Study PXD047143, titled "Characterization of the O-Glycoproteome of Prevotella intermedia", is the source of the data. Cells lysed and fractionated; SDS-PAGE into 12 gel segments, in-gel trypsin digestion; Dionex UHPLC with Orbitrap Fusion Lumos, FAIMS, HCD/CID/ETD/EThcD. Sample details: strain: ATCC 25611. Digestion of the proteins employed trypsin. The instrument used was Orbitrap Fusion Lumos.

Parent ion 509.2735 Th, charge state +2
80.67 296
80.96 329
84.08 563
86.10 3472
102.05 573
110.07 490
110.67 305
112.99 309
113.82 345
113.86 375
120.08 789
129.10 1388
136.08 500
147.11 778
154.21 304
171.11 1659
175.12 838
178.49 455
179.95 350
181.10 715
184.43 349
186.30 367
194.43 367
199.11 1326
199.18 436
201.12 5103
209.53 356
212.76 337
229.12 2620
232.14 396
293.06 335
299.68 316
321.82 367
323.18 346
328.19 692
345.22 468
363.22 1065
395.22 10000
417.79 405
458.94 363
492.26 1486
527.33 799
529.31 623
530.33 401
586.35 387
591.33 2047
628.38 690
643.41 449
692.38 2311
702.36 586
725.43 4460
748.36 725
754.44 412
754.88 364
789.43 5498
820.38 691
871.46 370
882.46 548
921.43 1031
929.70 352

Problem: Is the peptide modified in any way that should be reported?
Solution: Yes, namely oxidation on M6.

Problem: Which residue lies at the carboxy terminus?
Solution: R, arginine.

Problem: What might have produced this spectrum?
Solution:
1. VEPTVM[+15.9949]LGR, probability 0.99

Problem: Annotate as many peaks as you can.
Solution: y7^2+ 395.22; y7 789.43; a2 201.12; y7-CH4SO 725.43; imm L/I 86.10; b2 229.12; y6 692.38; y5 591.33; int. LG 171.11; y4 492.26; int. PT 199.11; y7-CH4SO^2+ 363.22; y1 175.12; y5-CH4SO 527.33; int. PT-H2O 181.10; y6-CH4SO 628.38; imm E 102.05; y3 345.22; y2 232.14

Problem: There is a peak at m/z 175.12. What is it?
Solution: The peak at m/z 175.12 belongs to y1, i.e. the last residue (R), charge 1+.

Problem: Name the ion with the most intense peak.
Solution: The peak at m/z 395.22 is y7^2+: the last 7 residues (PTVMLGR), charge 2+.

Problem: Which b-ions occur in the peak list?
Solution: b2.

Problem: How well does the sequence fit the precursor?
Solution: The computed m/z is 509.2735; the error is therefore 0.0 ppm.